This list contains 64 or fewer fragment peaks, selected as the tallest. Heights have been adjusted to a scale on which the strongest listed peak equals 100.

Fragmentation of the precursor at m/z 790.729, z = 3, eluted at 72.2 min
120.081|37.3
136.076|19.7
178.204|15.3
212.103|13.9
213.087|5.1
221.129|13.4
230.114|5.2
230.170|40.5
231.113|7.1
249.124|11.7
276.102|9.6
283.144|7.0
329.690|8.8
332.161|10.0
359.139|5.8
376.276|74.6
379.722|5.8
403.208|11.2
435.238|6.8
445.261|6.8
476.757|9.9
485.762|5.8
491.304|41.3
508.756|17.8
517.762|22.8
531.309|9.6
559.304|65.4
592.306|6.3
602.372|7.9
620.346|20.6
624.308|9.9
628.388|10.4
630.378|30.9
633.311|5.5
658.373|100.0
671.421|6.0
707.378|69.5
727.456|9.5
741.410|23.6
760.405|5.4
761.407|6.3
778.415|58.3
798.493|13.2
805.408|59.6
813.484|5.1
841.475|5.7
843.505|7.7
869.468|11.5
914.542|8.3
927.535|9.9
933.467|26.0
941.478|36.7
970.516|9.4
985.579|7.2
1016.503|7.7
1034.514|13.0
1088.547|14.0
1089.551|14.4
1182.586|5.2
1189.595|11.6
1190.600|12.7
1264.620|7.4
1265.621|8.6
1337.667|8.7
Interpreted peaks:
y1	376.28
y2	491.30
y3	620.35
y4	707.38
y5	778.42
y6	941.48
y7	1088.55
y8	1189.60
b3	445.26
b4	559.30
b5	658.37
b6	805.41
b7	933.47
b8	1034.51
y5-H2O	760.41
b6-CH4SO	741.41
b7-CH4SO	869.47
b8-CH4SO	970.52
b8-H2O	1016.50
b10-H2O	1264.62
a4	531.31
a5	630.38
internal-QT-H2O	212.10
internal-TF-CO	221.13
internal-QT	230.11
internal-TF-H2O	231.11
internal-TF	249.12
internal-M[Oxidation]Q	276.10
immonium F	120.08
immonium Y	136.08
whole tag	230.17
y7 isotope	1089.55
y8 isotope	1190.60
b10-H2O isotope	1265.62
Leading candidate: [TMT6plex]-AGSNVM[Oxidation]QTFTFYASEDK[TMT6plex]
Match confidence: almost certain
Could also be: -
Modified residues: a TMT 6/10/11-plex tag on the N-terminus, oxidation on M6 and a TMT 6/10/11-plex tag on K17
Calculated mass: 2369.1615 Da
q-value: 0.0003

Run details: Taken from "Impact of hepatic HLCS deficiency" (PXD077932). The biological material was derived from Mus musculus. Recorded for this sample: run type: fraction series; material: liver; genotype: Hlcs floxed; time: 24 h fasted; tmt mix: eGFP-injected control and iCre-injected Hlcs liver knockout; fraction: 3. Protein digestion was performed with trypsin. MS2 spectra: HCD, acquired on Orbitrap Fusion Lumos.